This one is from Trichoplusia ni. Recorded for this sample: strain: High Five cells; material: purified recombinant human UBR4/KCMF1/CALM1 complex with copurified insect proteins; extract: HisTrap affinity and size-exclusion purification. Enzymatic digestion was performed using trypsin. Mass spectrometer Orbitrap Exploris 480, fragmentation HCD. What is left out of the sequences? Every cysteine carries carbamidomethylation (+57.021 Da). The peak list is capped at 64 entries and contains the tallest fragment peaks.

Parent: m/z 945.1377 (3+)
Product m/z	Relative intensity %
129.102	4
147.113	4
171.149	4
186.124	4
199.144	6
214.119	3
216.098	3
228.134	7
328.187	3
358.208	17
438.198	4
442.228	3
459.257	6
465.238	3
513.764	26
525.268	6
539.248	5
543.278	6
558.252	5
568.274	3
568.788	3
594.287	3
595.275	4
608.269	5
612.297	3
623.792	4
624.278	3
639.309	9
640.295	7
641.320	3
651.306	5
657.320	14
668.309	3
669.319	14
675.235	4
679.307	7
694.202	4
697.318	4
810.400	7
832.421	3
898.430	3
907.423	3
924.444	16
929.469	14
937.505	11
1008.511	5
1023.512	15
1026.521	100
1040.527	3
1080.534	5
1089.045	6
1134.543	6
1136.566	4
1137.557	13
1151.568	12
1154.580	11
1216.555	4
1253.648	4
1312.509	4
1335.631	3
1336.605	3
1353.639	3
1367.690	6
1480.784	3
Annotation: y1-H2O+ 129.10, y1+ 147.11, a2+ 171.15, internal NV-CO 186.12, b2+ 199.14, internal NV 214.12, internal NT 216.10, internal LN 228.13, b3+ 328.19, y3+ 358.21, internal NPPE 438.20, b4+ 442.23, y4+ 459.26, y9++ 465.24, y10++ 513.76, b5-H2O+ 525.27, internal PPENT 539.25, b5+ 543.28, internal PPSSQA 568.27, y11-H2O++ 568.79, b6-H2O+ 639.31, b6-NH3+ 640.30, y6-NH3+ 641.32, b6+ 657.32, y8+ 832.42, y9+ 929.47, y10-H2O+ 1008.51, y10+ 1026.52, y20++ 1040.53, y21-NH3++ 1080.53, y21++ 1089.05, y11-H2O+ 1136.57, y11-NH3+ 1137.56, y11+ 1154.58, y12+ 1253.65, b13-NH3+ 1336.61, b13+ 1353.64, y13+ 1367.69, y14+ 1480.78
Candidate: VVENTNPPENTSALNVQPPSSQATPNK
Confidence in the match: 0.99
Modifications: none; Elemental formula: C119H193N35O45; Theoretical neutral mass: 2832.3890 Da; Precursor error: +0.8 ppm; Explained intensity: 69%; Backbone bonds with an ion: 16 of 26; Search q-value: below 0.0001; Protein's organism: Trichoplusia ni; Measured neutral mass: 2832.391 Da